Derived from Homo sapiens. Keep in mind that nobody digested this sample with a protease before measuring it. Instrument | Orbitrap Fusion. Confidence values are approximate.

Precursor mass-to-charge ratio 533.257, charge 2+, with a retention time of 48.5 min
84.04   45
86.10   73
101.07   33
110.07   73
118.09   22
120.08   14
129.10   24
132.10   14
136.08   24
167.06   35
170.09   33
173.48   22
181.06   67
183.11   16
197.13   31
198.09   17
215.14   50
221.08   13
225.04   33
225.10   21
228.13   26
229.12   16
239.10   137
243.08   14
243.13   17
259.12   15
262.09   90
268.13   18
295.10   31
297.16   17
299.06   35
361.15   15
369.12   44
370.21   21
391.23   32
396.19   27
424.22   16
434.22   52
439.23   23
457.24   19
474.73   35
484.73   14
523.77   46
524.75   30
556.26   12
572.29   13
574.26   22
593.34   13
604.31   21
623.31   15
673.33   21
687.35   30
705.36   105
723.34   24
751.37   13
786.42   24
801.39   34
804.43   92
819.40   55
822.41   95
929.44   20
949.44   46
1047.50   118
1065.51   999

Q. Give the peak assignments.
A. 132.10: y1 +L, 370.21: y3 +HT, 457.24: y4 +S, 604.31: y5 +F, 705.36: y6 +T, 804.43: y7 +V, 262.09: b2 +NM[Oxidation], 361.15: b3 +V, 215.14: y2-H2O, 439.23: y4-H2O, 687.35: y6-H2O, 786.42: y7-H2O, 198.09: b2-CH4SO, 297.16: b3-CH4SO, 1065.51: precursor, 86.10: immonium L/I, 110.07: immonium H, 120.08: immonium F

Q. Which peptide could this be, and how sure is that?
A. NM[Oxidation]VTFSHTL
Certainty: firm

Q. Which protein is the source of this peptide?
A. Phospholipid phosphatase-related protein type 3 (PLPPR3, Q6T4P5), residues 369 to 377.

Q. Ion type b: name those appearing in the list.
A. b2 and b3.

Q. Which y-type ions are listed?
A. y1, y3, y4, y5, y6 and y7.